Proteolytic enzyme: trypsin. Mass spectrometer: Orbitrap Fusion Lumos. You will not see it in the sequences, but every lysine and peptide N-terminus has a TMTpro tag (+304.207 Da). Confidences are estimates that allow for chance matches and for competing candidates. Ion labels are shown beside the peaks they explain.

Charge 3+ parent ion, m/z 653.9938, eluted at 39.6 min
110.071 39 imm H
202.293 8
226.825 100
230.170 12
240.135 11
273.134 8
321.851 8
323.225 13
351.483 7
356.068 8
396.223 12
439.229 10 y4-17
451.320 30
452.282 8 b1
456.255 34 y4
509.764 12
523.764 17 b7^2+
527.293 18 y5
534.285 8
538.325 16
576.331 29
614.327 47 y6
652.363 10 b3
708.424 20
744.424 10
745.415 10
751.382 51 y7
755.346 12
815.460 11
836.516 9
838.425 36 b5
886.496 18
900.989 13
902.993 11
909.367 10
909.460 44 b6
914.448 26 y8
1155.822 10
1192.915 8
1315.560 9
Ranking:
  FAEADAHYHSAPPSR: 0.99
Formula: C81[13C]7H127N23[15N]2O26
Error: +1.8 ppm
Bonds covered: 9 of 14
Order not shown by the fragments: A2-E3, A4-D5, P12-R15